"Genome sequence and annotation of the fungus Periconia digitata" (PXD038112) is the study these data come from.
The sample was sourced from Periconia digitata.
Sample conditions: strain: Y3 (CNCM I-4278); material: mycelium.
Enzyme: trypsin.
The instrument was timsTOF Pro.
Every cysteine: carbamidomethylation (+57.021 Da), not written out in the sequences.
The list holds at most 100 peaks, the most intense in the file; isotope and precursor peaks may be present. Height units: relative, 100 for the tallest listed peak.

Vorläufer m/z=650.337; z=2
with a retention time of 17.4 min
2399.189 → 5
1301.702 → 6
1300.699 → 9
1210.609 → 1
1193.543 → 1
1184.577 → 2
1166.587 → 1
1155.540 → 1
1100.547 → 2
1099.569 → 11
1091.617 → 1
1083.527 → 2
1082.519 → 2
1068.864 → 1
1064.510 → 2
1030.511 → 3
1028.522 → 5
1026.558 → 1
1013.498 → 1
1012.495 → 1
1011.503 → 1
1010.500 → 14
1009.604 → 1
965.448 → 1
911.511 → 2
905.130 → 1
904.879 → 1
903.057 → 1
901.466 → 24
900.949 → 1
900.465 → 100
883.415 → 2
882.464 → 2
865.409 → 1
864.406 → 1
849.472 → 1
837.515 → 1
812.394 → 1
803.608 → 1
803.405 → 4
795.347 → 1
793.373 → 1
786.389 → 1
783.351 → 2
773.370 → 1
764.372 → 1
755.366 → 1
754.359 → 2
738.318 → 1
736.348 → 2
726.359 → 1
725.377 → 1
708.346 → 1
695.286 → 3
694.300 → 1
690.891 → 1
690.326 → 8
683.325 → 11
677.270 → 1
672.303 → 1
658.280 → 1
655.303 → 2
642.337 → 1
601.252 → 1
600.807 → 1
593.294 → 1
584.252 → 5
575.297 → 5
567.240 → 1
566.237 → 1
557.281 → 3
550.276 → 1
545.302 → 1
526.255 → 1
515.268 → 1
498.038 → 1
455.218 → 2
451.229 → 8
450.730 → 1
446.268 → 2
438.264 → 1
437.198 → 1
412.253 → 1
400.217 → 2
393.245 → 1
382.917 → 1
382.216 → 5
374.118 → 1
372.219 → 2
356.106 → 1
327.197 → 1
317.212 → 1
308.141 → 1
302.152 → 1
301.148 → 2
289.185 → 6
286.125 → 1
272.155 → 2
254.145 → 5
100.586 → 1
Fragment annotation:
317.21	y3 +VAK
446.27	y4 +E
575.30	y5 +E
690.33	y6 +D
803.41	y7 +L
900.47	y8 +P
450.73	y8²⁺
1028.52	y9 +Q
1099.57	y10 +A
550.28	y10²⁺
600.81	y11²⁺ +T
272.16	b3 +VTA
400.22	b4 +Q
725.38	b7 +PLD
1082.52	b10 +EEV
557.28	y5-H2O
672.30	y6-H2O
786.39	y7-NH3
882.46	y8-H2O
1010.50	y9-H2O
254.15	b3-H2O
382.22	b4-H2O
708.35	b7-NH3
965.45	b9-H2O
1064.51	b10-H2O
372.22	a4
301.15	internal-TAQ
356.11	internal-DEE-H2O
374.12	internal-DEE
584.25	internal-PLDEE
683.33	internal-PLDEEV
302.15	internal-TAQ M+1
901.47	y8 M+1
1011.50	y9-H2O M+1
1083.53	b10 M+1
Candidates, best first:
1. VTAQPLDEEVAK (almost certain, 99%)
PTMs: none; Formula: C56H94N14O21; Protein match: Elongation factor 2 (PDIGIT_LOCUS278, A0A9W4XJB9); Species: Periconia digitata; Observed mass: 1298.659 Da; Residues the ladder does not order: A11-K12